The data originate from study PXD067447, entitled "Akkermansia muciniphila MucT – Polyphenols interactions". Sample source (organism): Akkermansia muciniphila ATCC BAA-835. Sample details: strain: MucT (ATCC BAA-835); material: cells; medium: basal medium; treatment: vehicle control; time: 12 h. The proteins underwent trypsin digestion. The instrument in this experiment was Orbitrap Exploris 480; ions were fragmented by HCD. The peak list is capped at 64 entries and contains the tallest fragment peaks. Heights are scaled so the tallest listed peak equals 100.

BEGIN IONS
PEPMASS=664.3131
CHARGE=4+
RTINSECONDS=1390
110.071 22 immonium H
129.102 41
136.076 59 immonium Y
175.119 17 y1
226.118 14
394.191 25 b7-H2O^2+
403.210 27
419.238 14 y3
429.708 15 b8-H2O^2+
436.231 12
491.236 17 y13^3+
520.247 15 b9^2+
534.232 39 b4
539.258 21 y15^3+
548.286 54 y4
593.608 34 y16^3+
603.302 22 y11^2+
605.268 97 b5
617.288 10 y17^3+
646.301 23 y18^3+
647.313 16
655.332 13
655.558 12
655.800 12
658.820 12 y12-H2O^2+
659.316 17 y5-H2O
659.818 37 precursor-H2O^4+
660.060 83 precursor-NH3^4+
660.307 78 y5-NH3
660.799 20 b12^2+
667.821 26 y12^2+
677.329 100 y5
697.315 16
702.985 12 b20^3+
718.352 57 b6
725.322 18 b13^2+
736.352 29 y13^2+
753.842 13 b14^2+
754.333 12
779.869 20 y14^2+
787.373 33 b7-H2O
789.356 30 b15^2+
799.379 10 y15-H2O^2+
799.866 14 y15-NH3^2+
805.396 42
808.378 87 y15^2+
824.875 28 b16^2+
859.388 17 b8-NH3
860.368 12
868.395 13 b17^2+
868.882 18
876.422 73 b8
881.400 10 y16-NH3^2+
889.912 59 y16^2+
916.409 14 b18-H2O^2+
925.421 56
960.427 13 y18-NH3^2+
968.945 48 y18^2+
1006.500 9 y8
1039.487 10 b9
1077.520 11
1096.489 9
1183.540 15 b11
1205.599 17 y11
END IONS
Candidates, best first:
1. RFDDALSAYGSHEGAASNKEEMLR	99%
Intensity explained: 82% | Bond coverage: 18 of 23 | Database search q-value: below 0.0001 | Precursor neutral mass: 2653.223 Da | Residues the ladder does not order: R1-D4, N18-K19, M22-L23